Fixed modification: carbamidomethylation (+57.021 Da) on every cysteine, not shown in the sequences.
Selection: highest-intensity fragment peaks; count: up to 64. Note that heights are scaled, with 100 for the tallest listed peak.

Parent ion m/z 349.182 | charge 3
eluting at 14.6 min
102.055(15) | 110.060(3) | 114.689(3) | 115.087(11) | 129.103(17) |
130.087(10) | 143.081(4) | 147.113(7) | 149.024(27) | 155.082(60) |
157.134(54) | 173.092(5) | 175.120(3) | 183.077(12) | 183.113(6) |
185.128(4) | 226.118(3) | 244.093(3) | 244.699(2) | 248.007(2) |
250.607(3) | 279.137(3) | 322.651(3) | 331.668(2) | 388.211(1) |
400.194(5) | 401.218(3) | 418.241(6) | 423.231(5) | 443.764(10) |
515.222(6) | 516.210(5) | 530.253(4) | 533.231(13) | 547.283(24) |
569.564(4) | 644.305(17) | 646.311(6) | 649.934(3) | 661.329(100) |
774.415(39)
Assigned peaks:
147.11 → y1 +K
418.24 → y3 +RD
547.28 → y4 +E
661.33 → y5 +N
774.42 → y6 +L
423.23 → y7(2+) +A
129.10 → y1-H2O
130.09 → y1-NH3
401.22 → y3-NH3
530.25 → y4-NH3
644.31 → y5-NH3
322.65 → y5-NH3(2+)
183.08 → b2-H2O
102.06 → a1
173.09 → a2
115.09 → int AA-CO
143.08 → int AA
157.13 → int AL-CO
185.13 → int AL
244.09 → int NE
400.19 → int NER
515.22 → int NERD
Proposed peptides:
* EAALNERDK (prob. 99%)
Elemental formula: C42H72N14O17
Calculated mass: 1044.5200 Da
Intensity explained: 69%
Bond coverage: 6 of 8
Protein match: Ribonuclease Y (rny, A0A0B7GVG2)
Order not fixed by the main ion series: E1-A2, R7-D8

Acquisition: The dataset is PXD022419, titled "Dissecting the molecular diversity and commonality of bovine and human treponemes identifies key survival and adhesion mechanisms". Proteins were digested with trypsin. The spectra were recorded on Q Exactive.